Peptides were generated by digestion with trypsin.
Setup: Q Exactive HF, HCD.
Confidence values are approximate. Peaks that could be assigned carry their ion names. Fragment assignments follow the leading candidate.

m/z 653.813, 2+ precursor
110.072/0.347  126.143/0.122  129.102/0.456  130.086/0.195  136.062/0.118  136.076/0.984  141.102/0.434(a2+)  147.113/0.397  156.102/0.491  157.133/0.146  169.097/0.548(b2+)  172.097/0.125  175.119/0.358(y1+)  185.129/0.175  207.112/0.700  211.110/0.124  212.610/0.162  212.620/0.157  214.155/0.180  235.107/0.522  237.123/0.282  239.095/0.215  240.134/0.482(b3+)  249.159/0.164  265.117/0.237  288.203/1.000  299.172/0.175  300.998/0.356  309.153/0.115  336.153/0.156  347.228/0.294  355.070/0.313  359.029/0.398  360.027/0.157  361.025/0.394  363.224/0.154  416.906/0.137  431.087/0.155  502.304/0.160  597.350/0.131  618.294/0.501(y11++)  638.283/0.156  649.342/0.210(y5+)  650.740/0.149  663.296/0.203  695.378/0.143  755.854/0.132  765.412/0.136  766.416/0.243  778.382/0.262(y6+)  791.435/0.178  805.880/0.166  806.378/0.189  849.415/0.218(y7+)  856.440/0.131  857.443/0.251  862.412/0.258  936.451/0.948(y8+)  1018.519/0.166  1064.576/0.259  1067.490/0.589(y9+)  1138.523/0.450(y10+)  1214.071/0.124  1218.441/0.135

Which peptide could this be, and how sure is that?
APAMSAEFNNVR
Conf.: very strong

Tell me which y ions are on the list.
y1, y5, y6, y7, y8, y9, y10 and y11.

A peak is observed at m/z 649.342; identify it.
The peak at m/z 649.342 is y5+: the last 5 residues (FNNVR), charge 1+.